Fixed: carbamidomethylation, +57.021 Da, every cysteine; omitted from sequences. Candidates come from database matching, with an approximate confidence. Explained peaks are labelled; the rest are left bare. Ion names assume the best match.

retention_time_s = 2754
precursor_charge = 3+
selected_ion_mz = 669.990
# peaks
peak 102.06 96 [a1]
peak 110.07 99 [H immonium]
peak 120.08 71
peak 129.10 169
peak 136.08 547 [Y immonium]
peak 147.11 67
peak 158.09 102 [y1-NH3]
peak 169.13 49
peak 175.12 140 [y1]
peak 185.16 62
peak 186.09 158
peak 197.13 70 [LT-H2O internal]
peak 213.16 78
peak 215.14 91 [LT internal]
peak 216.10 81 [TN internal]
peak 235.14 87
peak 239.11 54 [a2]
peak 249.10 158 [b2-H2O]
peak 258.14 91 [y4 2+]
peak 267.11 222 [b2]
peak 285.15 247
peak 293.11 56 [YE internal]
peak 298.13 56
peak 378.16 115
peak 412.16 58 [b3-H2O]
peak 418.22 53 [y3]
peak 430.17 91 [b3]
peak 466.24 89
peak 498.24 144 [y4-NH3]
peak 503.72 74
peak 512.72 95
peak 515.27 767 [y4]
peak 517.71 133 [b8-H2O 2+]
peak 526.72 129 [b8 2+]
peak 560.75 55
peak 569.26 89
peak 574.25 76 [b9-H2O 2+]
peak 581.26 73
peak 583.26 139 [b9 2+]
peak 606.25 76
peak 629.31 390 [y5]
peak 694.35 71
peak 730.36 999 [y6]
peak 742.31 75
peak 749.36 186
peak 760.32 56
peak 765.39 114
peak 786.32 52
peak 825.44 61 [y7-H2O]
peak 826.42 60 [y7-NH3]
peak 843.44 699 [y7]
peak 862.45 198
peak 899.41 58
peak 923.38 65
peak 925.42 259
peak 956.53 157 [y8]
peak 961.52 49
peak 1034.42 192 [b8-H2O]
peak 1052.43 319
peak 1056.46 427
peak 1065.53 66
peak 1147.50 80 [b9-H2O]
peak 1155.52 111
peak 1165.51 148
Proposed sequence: EHYRSSYEILTNPGWR [90%]
Modified residues: none | Molecular formula: C90H130N26O27 | Calculated mass: 2006.9599 Da | Backbone bonds with an ion: 9 of 15 | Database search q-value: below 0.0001 | Observed mass: 2006.948 Da | Residues the ladder does not order: E1-H2, R4-E8, G14-W15

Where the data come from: The biological source of the sample is Actinia fragacea. Recorded for this sample: material: nematocysts; extract: SDT buffer protein extract, trypsin digest. Proteins were subjected to digestion with trypsin. Source instrument: Q Exactive HF.